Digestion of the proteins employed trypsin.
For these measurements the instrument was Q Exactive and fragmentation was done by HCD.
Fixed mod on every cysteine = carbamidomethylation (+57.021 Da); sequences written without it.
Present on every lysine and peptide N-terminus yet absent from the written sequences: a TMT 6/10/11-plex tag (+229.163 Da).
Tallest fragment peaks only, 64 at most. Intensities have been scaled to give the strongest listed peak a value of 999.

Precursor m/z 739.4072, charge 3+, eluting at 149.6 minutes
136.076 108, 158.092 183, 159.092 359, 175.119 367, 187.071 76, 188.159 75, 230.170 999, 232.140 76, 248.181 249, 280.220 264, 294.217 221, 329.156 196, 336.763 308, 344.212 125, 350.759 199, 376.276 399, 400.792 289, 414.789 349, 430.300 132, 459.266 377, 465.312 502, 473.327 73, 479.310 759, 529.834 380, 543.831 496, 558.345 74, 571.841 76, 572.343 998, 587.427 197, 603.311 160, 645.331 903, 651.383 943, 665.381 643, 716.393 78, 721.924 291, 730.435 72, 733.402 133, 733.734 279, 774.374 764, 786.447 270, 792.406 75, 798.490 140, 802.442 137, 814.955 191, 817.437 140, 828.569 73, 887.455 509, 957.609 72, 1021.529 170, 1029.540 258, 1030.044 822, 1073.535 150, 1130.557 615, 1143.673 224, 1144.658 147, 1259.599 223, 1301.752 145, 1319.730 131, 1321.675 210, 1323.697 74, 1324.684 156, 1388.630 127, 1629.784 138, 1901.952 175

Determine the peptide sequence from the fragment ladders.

For the precursor at m/z 739.4072 in charge state 3+, the neutral mass is 2215.200 Da.

The y-ion series, read from the C-terminus, with a start of 19.018 (water plus a proton):
y1 175.119: +156.101 = R
y2 232.140: +57.021 = G
y4 459.266: +227.126 = possibly A + R, or L/I + N, or Q + V (order not shown)
y(n) 645.331: +186.065 = possibly W, or A + D, or E + G (order not shown)
y(n) 774.374: +129.043 = E
y(n) 887.455: +113.081 = L/I
y(n) 1073.535: +186.080 = W
y(n) 1130.557: +57.022 = G
y(n) 1259.599: +129.042 = E
y(n) 1388.630: +129.031 = E
y(n) 1629.784: +241.154 = possibly L/I + Q (order not shown)
Difference between MH+ and the last y ion: 586.42 = K(+229.16) with the terminal +229.16

b ions: N-terminus first, starting mass one proton (1.007):
b1 587.427: +586.420 = K(+229.16) with the terminal +229.16
b3 828.569: +241.142 = possibly L/I + Q (order not shown)
b4 957.609: +129.040 = E
b(n) 1143.673: +186.064 = possibly W, or A + D, or E + G (order not shown)

So far the sequence reads K[241.142]EEGWLE[186.065][227.126]GR, with masses in place of the unread parts. Mass does not tell L from I, so L stands for either.

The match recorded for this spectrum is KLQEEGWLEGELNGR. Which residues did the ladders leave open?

LQ weighs 241.143, for the gap of 241.142.
GE weighs 186.064, for the gap of 186.065.
LN weighs 227.127, for the gap of 227.126.
Peptide mass: 2215.200 Da (calculated).

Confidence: 0.99
Marked peaks:
ion	m/z
y1	175.119
y2	232.140
y4	459.266
y6	645.331
y7	774.374
y8	887.455
y9	1073.535
y10	1130.557
y11	1259.599
y12	1388.630
y14	1629.784
b1	587.427
b1(2+)	294.217
b2(2+)	350.759
b3	828.569
b3(2+)	414.789
b4	957.609
b4(2+)	479.310
b5(2+)	543.831
b6	1143.673
b6(2+)	572.343
b7(2+)	665.381
b8(2+)	721.924
b9(2+)	786.447
b10(2+)	814.955
y1-NH3	158.092
y3-NH3	329.156
precursor-H2O(3+)	733.402
precursor-NH3(3+)	733.734
int(EG)	187.071
immonium W	159.092
tag ion	230.170